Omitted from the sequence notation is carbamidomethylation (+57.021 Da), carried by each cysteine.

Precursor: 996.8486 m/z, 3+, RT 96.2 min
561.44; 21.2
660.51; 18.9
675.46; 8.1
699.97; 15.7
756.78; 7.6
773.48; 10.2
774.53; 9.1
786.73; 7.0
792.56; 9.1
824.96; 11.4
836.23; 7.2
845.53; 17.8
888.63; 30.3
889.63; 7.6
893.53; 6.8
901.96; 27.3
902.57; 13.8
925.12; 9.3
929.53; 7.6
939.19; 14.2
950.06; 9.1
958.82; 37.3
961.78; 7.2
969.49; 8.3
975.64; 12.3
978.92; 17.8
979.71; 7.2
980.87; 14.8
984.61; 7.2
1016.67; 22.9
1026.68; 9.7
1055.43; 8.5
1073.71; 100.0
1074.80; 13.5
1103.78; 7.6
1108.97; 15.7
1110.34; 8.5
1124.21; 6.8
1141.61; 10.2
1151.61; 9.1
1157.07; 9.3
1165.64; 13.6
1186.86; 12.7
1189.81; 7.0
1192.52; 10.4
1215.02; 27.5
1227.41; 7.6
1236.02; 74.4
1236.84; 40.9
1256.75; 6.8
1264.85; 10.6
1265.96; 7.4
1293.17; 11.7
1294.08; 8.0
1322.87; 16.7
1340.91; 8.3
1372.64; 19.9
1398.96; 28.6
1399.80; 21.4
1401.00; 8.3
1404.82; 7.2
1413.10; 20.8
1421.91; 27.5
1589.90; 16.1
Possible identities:
#1 HGINVCCSLVSLGEYLLGNELVTDVVK - probable, 90%
Formula: C130H214N34O42S2
Calculated monoisotopic mass: 2987.5096 Da
Mass error: +4.8 ppm
Intensity explained: 40%
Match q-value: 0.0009
Precursor neutral mass: 2987.524 Da
Ion assignments:
561.44; 21.2 y5
660.51; 18.9 y6
675.46; 8.1 n/a
699.97; 15.7 n/a
756.78; 7.6 n/a
773.48; 10.2 y7
774.53; 9.1 n/a
786.73; 7.0 n/a
792.56; 9.1 n/a
824.96; 11.4 y15^2
836.23; 7.2 n/a
845.53; 17.8 b15^2
888.63; 30.3 n/a
889.63; 7.6 n/a
893.53; 6.8 n/a
901.96; 27.3 b16^2
902.57; 13.8 y8
925.12; 9.3 y17^2
929.53; 7.6 n/a
939.19; 14.2 n/a
950.06; 9.1 n/a
958.82; 37.3 b17^2
961.78; 7.2 n/a
969.49; 8.3 n/a
975.64; 12.3 n/a
978.92; 17.8 n/a
979.71; 7.2 n/a
980.87; 14.8 n/a
984.61; 7.2 n/a
1016.67; 22.9 y9
1026.68; 9.7 n/a
1055.43; 8.5 n/a
1073.71; 100.0 y10
1074.80; 13.5 n/a
1103.78; 7.6 n/a
1108.97; 15.7 b20^2
1110.34; 8.5 n/a
1124.21; 6.8 n/a
1141.61; 10.2 n/a
1151.61; 9.1 n/a
1157.07; 9.3 n/a
1165.64; 13.6 n/a
1186.86; 12.7 y11
1189.81; 7.0 n/a
1192.52; 10.4 n/a
1215.02; 27.5 b22^2
1227.41; 7.6 n/a
1236.02; 74.4 n/a
1236.84; 40.9 n/a
1256.75; 6.8 n/a
1264.85; 10.6 n/a
1265.96; 7.4 n/a
1293.17; 11.7 n/a
1294.08; 8.0 n/a
1322.87; 16.7 b24^2
1340.91; 8.3 n/a
1372.64; 19.9 b25^2
1398.96; 28.6 n/a
1399.80; 21.4 n/a
1401.00; 8.3 n/a
1404.82; 7.2 n/a
1413.10; 20.8 n/a
1421.91; 27.5 b26^2
1589.90; 16.1 n/a

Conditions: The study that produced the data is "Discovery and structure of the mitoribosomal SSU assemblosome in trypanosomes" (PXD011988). The sample derives from Trypanosoma brucei brucei TREU927. Sample details: strain: TREU927; material: affinity-purified mitoribosomal small subunit assembly intermediate. The enzyme used for digestion was trypsin. Spectra from LTQ Orbitrap Elite. Fragments were measured at unit resolution, so match them within 0.5 m/z.